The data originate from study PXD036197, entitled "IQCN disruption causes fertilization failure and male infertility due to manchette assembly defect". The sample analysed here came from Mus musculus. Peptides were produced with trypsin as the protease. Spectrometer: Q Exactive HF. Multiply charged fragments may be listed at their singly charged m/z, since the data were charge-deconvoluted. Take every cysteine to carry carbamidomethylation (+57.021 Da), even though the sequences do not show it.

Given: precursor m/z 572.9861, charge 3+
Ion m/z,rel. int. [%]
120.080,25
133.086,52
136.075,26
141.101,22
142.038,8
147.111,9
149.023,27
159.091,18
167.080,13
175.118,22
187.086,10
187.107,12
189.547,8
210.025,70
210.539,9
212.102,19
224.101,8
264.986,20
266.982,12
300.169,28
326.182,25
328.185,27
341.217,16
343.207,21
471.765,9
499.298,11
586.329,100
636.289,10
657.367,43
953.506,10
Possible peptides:
1. IWIYGISNLASGVPAR (90%)
Modifications: none | Chemical formula: C80H125N21O21 | Backbone bonds with an ion: 6 of 15 | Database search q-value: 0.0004 | Taxon: Mus musculus | Measured neutral mass: 1715.936 Da
Peak identities: immonium Y 136.075; immonium W 159.091; y1 175.118; b2 300.169; y3-17 326.182; y3 343.207; y5 499.298; y6 586.329; y7 657.367; y10-18 953.506